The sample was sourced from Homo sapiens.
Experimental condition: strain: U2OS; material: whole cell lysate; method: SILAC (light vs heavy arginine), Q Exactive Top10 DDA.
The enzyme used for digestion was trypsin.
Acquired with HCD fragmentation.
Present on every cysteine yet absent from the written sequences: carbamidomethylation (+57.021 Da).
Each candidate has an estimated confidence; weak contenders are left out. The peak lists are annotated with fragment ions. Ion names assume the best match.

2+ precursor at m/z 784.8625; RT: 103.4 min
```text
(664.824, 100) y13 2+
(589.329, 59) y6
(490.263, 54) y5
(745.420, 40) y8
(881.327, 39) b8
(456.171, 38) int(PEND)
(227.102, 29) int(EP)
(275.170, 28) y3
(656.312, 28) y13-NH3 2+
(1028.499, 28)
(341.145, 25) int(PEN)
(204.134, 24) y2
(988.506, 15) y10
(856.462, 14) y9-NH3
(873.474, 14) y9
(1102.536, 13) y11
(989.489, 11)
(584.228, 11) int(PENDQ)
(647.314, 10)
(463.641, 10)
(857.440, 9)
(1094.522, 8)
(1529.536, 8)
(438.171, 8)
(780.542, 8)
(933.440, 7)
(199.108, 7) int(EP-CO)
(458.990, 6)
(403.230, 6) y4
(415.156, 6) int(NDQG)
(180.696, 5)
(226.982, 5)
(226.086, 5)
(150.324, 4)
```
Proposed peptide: [Gln->pyro-Glu]-QEPENDQGVVSQAGK (high, 99%)
Modified residues: cyclisation to pyroglutamate on the N-terminus
Calculated monoisotopic mass: 1567.7114 Da
Error: -0.6 ppm
Share of listed intensity explained: 81%
Protein match: Death-inducer obliterator 1 (DIDO1, Q9BTC0)
Stretches of unproven order: Q1-E2, P3-E4, G14-K15